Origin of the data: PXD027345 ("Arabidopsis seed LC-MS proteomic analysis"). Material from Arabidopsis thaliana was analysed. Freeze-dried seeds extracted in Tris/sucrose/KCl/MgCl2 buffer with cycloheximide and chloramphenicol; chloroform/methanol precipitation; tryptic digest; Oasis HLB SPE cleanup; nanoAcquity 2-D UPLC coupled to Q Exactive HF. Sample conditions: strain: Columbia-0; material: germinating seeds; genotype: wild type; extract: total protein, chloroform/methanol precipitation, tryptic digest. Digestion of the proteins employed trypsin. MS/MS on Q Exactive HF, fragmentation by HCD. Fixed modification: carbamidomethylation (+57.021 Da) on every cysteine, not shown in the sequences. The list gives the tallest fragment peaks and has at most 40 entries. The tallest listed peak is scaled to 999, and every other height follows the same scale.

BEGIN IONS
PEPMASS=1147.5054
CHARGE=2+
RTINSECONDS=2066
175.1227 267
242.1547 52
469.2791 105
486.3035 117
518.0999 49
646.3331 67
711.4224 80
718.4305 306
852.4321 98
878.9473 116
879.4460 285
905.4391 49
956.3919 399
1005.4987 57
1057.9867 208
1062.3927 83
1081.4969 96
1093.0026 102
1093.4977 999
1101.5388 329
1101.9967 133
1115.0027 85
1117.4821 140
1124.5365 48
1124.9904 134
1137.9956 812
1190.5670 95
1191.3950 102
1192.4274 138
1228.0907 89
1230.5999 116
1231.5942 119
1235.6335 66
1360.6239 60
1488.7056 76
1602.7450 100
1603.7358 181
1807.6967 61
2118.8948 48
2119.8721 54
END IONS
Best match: CCSELRQEEPVCVCPTLR via the M+1 peak 40%; alternatively CCSELRQ[Deamidated]EEPVCVCPTLR 40%
Deamidation and a 13C precursor both add about 1 Da.
Labelled peaks (best match):
y4-NH3: 469.2791
y4: 486.3035
y5: 646.3331
y14 2+: 878.9473
y14 2+ 13C: 879.4460
y7: 905.4391
y17-H2O 2+: 1057.9867
y9: 1101.5388
prec-H2O 2+: 1137.9956
y10: 1230.5999
y10 13C: 1231.5942
b14: 1807.6967
b17: 2118.8948